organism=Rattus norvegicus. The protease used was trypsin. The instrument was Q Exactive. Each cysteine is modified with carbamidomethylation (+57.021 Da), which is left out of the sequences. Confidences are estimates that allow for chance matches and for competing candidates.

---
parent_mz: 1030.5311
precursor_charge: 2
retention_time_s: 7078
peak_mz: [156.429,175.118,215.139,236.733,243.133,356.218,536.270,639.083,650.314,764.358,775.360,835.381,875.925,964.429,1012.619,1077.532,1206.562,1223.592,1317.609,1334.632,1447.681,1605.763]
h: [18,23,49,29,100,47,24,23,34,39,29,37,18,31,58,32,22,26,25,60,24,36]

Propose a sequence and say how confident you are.
ELLVSALQELEANNSTSNK 99%

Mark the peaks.
a2+ (215.139); b2+ (243.133); b3+ (356.218); y5+ (536.270); y6+ (650.314); y7+ (764.358); y8+ (835.381); y9+ (964.429); y10+ (1077.532); y11+ (1206.562); y12-NH3+ (1317.609); y12+ (1334.632); y13+ (1447.681); y15+ (1605.763)

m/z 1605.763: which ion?
Identity of m/z 1605.763: y15+ - the last 15 residues (SALQELEANNSTSNK), charge 1+.